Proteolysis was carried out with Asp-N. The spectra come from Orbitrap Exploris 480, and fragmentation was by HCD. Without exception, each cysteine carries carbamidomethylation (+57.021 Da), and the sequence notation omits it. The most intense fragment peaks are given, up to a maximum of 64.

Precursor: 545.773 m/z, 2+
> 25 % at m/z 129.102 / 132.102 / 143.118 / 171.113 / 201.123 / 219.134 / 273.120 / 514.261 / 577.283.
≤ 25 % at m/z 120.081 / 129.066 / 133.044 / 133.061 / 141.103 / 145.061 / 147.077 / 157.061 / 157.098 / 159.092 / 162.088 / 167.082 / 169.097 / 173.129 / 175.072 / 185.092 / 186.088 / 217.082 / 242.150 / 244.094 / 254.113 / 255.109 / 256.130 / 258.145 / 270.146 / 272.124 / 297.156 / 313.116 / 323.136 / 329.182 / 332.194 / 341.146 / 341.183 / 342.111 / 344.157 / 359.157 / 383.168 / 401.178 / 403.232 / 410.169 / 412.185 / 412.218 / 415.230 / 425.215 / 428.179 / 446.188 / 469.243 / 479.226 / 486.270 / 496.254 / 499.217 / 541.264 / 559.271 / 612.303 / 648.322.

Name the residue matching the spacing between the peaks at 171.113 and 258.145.
The separation is 87.032, consistent with serine (S) at residue mass 87.032.

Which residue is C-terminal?
Residue: leucine or isoleucine (L/I).

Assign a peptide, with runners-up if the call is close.
GLSGQAPSSSSL
How sure: 0.99

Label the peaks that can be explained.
{"y1": 132.102, "y2": 219.134, "y6": 577.283, "y7": 648.322, "b2": 171.113, "b3": 258.145, "b6": 514.261, "y2-18": 201.123, "y6-18": 559.271, "b4-18": 297.156, "b5-18": 425.215, "b6-18": 496.254, "a2": 143.118, "a6": 486.270, "internal AP-28": 141.103, "internal SG": 145.061, "internal SS-28": 147.077, "internal SS-18": 157.061, "internal PS-28": 157.098, "internal PS-18": 167.082, "internal AP": 169.097, "internal SS": 175.072, "internal PS": 185.092, "internal GQ": 186.088, "internal PSS-18": 254.113, "internal SGQ-18": 255.109, "internal APS": 256.130, "internal PSS": 272.124, "internal SGQ": 273.120, "internal SGQA": 344.157, "internal PSSS": 359.157, "internal PSSSS": 446.188}

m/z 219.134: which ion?
The peak at m/z 219.134 comes from y2, that is, the last 2 residues (SL), charge 1+.